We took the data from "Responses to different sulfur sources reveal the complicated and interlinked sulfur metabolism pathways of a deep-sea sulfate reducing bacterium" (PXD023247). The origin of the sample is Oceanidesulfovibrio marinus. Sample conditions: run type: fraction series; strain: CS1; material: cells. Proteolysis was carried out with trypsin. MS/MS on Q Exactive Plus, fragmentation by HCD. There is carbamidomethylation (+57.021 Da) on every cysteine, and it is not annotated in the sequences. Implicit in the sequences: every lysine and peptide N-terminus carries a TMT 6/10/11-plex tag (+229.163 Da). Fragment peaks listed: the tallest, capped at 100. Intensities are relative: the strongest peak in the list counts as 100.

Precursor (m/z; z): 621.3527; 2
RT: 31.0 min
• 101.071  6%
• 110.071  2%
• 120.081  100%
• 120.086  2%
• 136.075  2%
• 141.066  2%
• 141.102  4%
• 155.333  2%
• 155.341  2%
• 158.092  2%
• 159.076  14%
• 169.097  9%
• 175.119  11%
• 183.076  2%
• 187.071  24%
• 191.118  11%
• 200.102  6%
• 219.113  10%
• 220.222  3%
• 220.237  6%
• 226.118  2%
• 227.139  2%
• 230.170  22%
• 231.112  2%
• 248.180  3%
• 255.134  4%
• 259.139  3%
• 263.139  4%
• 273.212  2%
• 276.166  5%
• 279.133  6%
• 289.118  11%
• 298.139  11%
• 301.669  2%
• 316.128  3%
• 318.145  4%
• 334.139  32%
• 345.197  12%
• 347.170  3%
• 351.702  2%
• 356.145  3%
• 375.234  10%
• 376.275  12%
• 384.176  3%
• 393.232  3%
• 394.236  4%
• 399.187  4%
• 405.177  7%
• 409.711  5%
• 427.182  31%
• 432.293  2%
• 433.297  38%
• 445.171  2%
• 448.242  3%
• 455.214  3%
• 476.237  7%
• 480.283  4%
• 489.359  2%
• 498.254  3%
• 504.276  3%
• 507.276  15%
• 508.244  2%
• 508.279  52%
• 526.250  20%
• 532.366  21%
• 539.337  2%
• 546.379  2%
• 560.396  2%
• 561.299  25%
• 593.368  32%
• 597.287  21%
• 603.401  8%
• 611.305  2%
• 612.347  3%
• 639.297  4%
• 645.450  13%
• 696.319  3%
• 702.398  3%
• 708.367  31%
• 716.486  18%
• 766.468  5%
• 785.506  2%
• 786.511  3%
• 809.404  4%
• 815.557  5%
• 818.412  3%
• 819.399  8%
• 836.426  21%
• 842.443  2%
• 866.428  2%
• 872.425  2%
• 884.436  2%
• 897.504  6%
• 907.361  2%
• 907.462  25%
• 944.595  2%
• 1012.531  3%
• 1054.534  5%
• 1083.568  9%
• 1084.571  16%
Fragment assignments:
m/z 433.297: y2
m/z 230.170: tag ion
m/z 345.197: b1
m/z 376.275: y1
m/z 603.401: y4
m/z 476.237: b2
m/z 897.504: y6
m/z 766.468: y5
m/z 639.297: b3
m/z 809.404: b5
m/z 696.319: b4
m/z 448.242: a2
m/z 612.347: precursor-H2O^2
m/z 546.379: y3
m/z 136.075: immonium Y
m/z 611.305: a3
m/z 866.428: b6
Proposed peptide: DMYGLGK (highly likely)
Elemental formula: C50[13C]8H94N10[15N]2O15S | Calculated mass: 1240.6891 Da | Error: +1.4 ppm | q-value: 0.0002 | Neutral mass: 1240.691 Da